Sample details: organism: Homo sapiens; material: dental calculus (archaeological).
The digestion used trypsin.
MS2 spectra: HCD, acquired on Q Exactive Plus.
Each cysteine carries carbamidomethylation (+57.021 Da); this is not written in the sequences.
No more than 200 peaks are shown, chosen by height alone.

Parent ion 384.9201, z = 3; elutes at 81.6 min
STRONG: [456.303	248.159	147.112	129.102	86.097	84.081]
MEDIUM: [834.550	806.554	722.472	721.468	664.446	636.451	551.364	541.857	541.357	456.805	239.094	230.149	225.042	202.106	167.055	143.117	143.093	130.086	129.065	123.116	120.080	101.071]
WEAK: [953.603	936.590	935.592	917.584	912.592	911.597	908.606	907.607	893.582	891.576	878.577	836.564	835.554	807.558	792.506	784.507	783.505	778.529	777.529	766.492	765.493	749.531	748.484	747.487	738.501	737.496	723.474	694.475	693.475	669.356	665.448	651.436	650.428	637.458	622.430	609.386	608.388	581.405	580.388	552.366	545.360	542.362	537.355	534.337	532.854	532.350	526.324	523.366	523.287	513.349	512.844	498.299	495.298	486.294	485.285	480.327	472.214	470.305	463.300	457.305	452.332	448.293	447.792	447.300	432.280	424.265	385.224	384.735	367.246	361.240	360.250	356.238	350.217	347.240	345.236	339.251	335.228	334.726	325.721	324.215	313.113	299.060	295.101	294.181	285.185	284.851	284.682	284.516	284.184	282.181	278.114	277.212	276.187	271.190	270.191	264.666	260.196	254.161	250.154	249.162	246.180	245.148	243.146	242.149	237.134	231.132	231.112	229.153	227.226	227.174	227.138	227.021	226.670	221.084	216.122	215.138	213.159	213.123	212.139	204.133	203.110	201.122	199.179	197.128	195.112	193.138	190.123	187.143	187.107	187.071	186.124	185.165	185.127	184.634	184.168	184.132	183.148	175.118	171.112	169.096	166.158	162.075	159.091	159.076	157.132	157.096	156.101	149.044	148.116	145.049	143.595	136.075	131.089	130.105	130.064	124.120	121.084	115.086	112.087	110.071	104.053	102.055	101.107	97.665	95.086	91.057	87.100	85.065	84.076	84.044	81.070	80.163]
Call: AGLPRIIAITK (firm, 99%)
Modifications: none | Chemical formula: C53H97N15O13 | Calculated mass: 1151.7390 Da | Mass error: -0.5 ppm | Order taken from the database: P4-R5
Peak annotations: K-NH3 immonium at 84.08, L/I immonium at 86.10, L/I immonium iso1 at 87.10, a_2 at 101.07, K immonium at 101.11, R-NH3 immonium at 112.09, b_2 at 129.07, y_1-H2O at 129.10, y_1-NH3 at 130.09, y_1-H2O iso1 at 130.11, y_1-NH3 iso1 at 131.09, internal GL-CO at 143.12, y_1 at 147.11, y_1 iso1 at 148.12, internal IA-CO at 157.13, internal GL at 171.11, internal IA at 185.13, internal IT-CO at 187.14, internal IT-H2O at 197.13, internal II-CO at 199.18, internal IT at 215.14, internal II at 227.17, y_2-H2O at 230.15, y_2-NH3 at 231.13, b_3 at 242.15, y_2 at 248.16, y_2 iso1 at 249.16, internal PR at 254.16, internal RI at 270.19, y_3 at 361.24, internal LPR at 367.25, internal GLPR at 424.27, y_4 at 432.28, y_8-H2O^2 at 447.30, y_8-NH3^2 at 447.79, y_8-NH3^2 iso1 at 448.29, y_8^2 at 456.30, y_8^2 iso1 at 456.81, y_8^2 iso2 at 457.31, internal LPRI at 480.33, b_5 at 495.30, y_9^2 at 512.84, y_9^2 iso1 at 513.35, y_10-H2O^2 at 532.35, y_10-H2O^2 iso1 at 532.85, y_10^2 at 541.36, y_10^2 iso1 at 541.86, y_10^2 iso2 at 542.36, y_5 at 545.36, internal PRIIA at 551.36, internal PRIIA iso1 at 552.37, a_6 at 580.39, b_6 at 608.39, b_6 iso1 at 609.39, internal PRIIAI at 664.45, internal PRIIAI iso1 at 665.45, a_7 at 693.48, a_7 iso1 at 694.48, b_7 at 721.47, b_7 iso1 at 722.47, b_7 iso2 at 723.47, b_8 at 792.51, y_8-H2O at 893.58, y_8 at 911.60, y_8 iso1 at 912.59